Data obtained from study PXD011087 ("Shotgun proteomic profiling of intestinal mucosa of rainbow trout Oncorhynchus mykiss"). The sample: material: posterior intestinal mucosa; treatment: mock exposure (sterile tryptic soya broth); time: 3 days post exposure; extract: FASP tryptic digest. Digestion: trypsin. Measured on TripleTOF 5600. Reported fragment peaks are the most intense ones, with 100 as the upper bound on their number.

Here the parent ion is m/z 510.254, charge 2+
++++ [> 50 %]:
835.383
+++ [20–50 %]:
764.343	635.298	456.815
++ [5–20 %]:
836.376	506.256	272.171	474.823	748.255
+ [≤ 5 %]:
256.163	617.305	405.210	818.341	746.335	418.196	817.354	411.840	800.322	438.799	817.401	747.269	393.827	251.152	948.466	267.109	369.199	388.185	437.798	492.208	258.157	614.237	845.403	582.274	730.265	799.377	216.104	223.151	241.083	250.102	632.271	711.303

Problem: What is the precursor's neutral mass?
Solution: Computed: 1018.493 Da. Method: (m/z − 1.00728) × 2.

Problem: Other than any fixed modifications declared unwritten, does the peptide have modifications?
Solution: No, none.

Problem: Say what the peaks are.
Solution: 405.210 is y4 | 506.256 is y5 +T | 635.298 is y6 +E | 764.343 is y7 +E | 835.383 is y8 +A | 418.196 is y8^2 | 948.466 is y9 +L | 256.163 is b3 +ALA | 388.185 is y4-17 | 746.335 is y7-18 | 818.341 is y8-17

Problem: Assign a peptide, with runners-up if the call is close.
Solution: ALAEETNSGK, probability 0.99